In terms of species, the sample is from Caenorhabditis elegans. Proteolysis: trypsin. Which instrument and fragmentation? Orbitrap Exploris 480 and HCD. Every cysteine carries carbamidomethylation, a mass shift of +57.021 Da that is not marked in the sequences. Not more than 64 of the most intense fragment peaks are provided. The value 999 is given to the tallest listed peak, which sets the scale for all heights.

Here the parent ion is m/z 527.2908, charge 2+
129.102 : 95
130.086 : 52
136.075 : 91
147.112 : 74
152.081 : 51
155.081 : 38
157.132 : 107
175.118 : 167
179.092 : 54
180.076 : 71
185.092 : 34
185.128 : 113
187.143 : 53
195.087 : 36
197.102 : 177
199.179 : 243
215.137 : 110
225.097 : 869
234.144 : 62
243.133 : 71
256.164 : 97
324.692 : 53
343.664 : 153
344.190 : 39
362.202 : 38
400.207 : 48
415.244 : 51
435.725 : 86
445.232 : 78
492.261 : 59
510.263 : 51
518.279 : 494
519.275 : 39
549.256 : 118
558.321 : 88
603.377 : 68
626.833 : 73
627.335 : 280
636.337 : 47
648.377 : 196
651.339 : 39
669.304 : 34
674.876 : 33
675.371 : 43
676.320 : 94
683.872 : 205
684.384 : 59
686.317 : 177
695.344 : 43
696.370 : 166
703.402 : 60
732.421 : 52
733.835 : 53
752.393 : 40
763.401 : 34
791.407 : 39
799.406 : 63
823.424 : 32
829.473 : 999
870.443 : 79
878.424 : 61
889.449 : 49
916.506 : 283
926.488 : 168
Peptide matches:
1. HSPELTLTR [0.90]
Modified residues: none | Chemical formula: C45H76N14O15 | Error: +5.3 ppm | Matched intensity: 45% | Source protein: Laminin subunit alpha lam-3 (lam-3, G5ECE3) | Position in protein: 1430-1438 | Protein's organism: Caenorhabditis elegans | Neutral mass: 1052.567 Da
Peak labels: 829.473 = y7, 225.097 = b2, 518.279 = prec-18^2, 916.506 = y8, 197.102 = a2, 175.118 = y1, 215.137 = internal LT, 243.133 = internal EL, 603.377 = y5, 187.143 = internal LT-28, 732.421 = y6, 415.244 = y7^2, 185.092 = internal SP